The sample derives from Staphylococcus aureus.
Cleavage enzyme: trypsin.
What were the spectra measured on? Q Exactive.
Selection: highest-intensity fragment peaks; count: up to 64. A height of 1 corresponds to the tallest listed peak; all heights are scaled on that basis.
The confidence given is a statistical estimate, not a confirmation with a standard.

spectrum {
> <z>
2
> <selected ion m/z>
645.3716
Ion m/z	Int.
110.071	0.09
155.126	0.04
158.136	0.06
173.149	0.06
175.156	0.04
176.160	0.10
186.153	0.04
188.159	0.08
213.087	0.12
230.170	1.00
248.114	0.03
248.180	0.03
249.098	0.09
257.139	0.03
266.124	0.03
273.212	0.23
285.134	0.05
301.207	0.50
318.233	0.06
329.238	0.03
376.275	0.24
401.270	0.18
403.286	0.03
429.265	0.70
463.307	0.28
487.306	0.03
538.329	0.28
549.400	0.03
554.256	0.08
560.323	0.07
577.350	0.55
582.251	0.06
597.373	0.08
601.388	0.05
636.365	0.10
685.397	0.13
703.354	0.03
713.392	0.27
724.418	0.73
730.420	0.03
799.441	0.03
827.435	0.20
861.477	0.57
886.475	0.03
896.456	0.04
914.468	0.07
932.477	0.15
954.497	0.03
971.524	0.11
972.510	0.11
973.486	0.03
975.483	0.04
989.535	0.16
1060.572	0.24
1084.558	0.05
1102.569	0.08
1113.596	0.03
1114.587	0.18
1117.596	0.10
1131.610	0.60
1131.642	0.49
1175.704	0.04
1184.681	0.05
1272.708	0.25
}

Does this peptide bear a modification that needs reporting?
Yes. On the peptide: a TMT 6/10/11-plex tag on the N-terminus and a TMT 6/10/11-plex tag on K7.

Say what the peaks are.
110.071: imm. H
230.170: cleaved tag
257.139: internal-HF-CO
266.124: internal-QH
273.212: a1
285.134: internal-HF
301.207: b1
376.275: y1
401.270: a2
429.265: b2
463.307: y2
538.329: a3
560.323: y3-NH3
577.350: y3
636.365: prec-H2O^2
685.397: a4
713.392: b4
724.418: y4
799.441: a5
827.435: b5
861.477: y5
886.475: a6
896.456: b6-H2O
914.468: b6
971.524: y6-H2O
972.510: y6-NH3
989.535: y6

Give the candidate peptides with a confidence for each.
[TMT6plex]-AQHFNSK[TMT6plex] (confidence 0.99)

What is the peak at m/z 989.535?
The annotation at m/z 989.535 is y6, which stands for the last 6 residues (QHFNSK), charge 1+.

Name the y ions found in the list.
y1, y2, y3, y4, y5 and y6.